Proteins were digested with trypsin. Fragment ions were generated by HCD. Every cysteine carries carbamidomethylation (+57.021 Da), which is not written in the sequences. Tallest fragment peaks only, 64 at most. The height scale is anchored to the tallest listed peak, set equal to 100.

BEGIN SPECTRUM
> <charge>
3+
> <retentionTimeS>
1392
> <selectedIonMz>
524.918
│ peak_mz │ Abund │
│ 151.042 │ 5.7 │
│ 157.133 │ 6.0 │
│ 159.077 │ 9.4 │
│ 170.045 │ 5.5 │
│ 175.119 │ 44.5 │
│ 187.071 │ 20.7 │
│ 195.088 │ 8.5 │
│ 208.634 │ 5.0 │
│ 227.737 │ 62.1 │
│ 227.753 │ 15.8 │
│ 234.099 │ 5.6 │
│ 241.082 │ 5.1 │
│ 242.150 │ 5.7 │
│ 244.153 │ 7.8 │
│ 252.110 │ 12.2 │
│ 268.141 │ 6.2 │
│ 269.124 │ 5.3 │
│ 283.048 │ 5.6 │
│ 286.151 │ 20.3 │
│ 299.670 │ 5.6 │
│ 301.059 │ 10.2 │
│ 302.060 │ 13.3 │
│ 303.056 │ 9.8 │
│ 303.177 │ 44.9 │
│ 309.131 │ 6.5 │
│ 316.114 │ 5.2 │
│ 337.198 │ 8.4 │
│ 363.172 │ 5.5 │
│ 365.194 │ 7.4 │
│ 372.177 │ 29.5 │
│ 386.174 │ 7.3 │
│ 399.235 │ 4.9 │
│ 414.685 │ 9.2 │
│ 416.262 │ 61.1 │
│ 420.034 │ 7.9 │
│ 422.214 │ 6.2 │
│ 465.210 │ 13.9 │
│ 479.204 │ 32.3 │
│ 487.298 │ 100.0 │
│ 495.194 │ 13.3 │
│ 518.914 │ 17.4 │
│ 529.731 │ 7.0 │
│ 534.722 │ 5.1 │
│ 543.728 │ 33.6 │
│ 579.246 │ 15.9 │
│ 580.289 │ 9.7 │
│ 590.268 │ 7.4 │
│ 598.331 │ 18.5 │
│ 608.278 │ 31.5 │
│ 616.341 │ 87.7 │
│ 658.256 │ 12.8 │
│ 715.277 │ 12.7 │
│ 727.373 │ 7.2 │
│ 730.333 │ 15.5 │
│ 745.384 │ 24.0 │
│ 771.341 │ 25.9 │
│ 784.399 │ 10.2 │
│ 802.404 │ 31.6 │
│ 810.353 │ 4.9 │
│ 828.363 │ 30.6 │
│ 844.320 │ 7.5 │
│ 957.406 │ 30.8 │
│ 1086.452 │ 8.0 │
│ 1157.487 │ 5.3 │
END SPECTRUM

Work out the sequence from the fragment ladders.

The precursor appears at m/z 524.918 with charge 3+; its neutral mass is 1571.732 Da.

y-ion ladder, read starting at the C-terminus, from H2O plus a proton (19.018):
y1 175.119: +156.101 = R
y2 303.177: +128.058 = Q
y3 416.262: +113.085 = L/I
y4 487.298: +71.036 = A
y5 616.341: +129.043 = E
y6 745.384: +129.043 = E
y7 802.404: +57.020 = G
MH+ exceeds the last y ion by 770.34, corresponding to a gap (residues unknown)

The b ladder begins at 1.007 (a proton) and is read from the N-terminus:
b? 365.194: +364.187 = a gap (residues unknown)
b? 422.214: +57.020 = G
b? 608.278: +186.064 = a gap, perhaps W, or A + D, or E + G
b? 771.341: +163.063 = Y
b? 828.363: +57.022 = G
b? 957.406: +129.043 = E
b? 1086.452: +129.046 = E
b? 1157.487: +71.035 = A
Delta mass, final b ion to full peptide (MH+ minus water): 397.24 = a gap (residues unknown)

Sequence with mass gaps: [gap 364.187]G[gap 186.064]YGEEALQR. L is written for L/I.

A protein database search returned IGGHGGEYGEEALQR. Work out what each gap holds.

364.187 = IGGH (calculated 364.186)
186.064 = GE (calculated 186.064)
Peptide mass: 1571.733 Da (calculated).

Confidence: 0.99
Fragment ions: 159.077 int. GE-28; 175.119 y1; 187.071 int. GE; 195.088 int. GH; 208.634 y3(2+); 242.150 int. LQ; 244.153 y4(2+); 252.110 int. GGH; 286.151 y2-17; 299.670 y5-18(2+); 303.177 y2; 309.131 int. GGHG; 316.114 int. GEE; 337.198 a4; 365.194 b4; 386.174 b8(2+); 399.235 y3-17; 414.685 b9(2+); 416.262 y3; 422.214 b5; 479.204 b10(2+); 487.298 y4; 518.914 precursor-18(3+); 534.722 b11-18(2+); 543.728 b11(2+); 579.246 b12(2+); 590.268 b7-18; 598.331 y5-18; 608.278 b7; 616.341 y5; 727.373 y6-18; 730.333 y14(2+); 745.384 y6; 771.341 b8; 784.399 y7-18; 802.404 y7; 810.353 b9-18; 828.363 b9; 957.406 b10; 1086.452 b11; 1157.487 b12